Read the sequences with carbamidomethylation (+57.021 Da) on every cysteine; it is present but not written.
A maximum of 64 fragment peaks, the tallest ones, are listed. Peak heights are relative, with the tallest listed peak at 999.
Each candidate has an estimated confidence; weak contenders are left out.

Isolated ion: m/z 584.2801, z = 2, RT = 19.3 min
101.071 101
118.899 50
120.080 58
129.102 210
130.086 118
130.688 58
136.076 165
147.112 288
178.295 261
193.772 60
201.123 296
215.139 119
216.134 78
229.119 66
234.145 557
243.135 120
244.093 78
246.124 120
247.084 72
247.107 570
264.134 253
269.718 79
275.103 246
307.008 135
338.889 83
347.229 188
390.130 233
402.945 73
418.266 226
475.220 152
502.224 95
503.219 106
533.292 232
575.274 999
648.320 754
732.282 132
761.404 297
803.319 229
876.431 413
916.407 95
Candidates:
1. QYDIDDALSK: confident, 99%
Molecular formula: C50H78N12O20 | Explained intensity: 74% | Backbone bonds with an ion: 8 of 9 | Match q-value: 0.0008
Fragment matches: 101.071 (a1); 129.102 (y1-H2O); 130.086 (y1-NH3); 136.076 (imm(Y)); 147.112 (y1); 201.123 (int(LS)); 216.134 (y2-H2O); 229.119 (int(DI)); 234.145 (y2); 264.134 (a2); 275.103 (b2-NH3); 347.229 (y3); 390.130 (b3-NH3); 418.266 (y4); 503.219 (b4-NH3); 533.292 (y5); 575.274 (p-H2O^2); 648.320 (y6); 732.282 (b6-H2O); 761.404 (y7); 803.319 (b7-H2O); 876.431 (y8); 916.407 (b8-H2O)

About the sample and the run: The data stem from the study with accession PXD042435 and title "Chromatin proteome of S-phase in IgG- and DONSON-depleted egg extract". Species of origin: Xenopus laevis. Experimental condition: material: egg extract replicating chromatin; fraction: band 02. The protein sample was treated with trypsin for digestion. Data were collected on Orbitrap Fusion Lumos.